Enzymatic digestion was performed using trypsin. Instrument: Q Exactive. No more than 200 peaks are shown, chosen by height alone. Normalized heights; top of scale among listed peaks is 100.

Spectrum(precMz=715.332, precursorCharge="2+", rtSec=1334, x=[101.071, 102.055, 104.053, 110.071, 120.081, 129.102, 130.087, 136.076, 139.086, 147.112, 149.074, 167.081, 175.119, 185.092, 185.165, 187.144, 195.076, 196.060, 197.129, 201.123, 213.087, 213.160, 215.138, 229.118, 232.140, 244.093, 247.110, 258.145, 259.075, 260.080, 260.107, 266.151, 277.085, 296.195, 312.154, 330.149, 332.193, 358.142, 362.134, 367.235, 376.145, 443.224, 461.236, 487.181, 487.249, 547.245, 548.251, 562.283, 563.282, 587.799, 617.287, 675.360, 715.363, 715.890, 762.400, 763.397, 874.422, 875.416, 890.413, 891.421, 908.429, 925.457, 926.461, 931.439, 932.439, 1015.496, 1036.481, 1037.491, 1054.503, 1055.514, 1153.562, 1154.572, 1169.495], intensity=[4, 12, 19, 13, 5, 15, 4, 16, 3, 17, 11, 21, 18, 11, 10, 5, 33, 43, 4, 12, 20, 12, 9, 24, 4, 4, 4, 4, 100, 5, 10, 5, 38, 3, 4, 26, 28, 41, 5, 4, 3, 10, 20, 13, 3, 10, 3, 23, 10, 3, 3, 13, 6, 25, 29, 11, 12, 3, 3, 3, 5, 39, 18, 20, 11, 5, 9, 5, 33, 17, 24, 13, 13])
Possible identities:
  EM[+15.9949]VEYSLTEGQK 99%
Monoisotopic mass: 1428.6443 Da; Explained intensity: 65%; Backbone bonds with an ion: 9 of 11; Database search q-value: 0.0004
Peak annotations: b2-H2O+ 259.075; b3-H2O+ 358.142; y8+ 925.457; b2+ 277.085; y9+ 1054.503; y7+ 762.400; y3+ 332.193; int. VE 229.118; y10+ 1153.562; y5+ 562.283; y4+ 461.236; b2-CH4SO+ 213.087; imm. M 104.053; y8+ isotope 926.461; y1+ 147.112; y9+ isotope 1055.514; imm. Y 136.076; y1-H2O+ 129.102; y10+ isotope 1154.572; b4-H2O+ 487.181; y6+ 675.360; int. SL 201.123; a1+ 102.055; y7+ isotope 763.397; y5+ isotope 563.282; y4-H2O+ 443.224; int. LT 215.138; y9-H2O+ 1036.481; y8-NH3+ 908.429; y9-H2O+ isotope 1037.491; int. LT-CO 187.144; b2-H2O+ isotope 260.080; imm. Q 101.071; b3-CH4SO+ 312.154; int. LT-H2O 197.129; y2-NH3+ 258.145; int. M[+15.9949]V 247.110; y1-NH3+ 130.087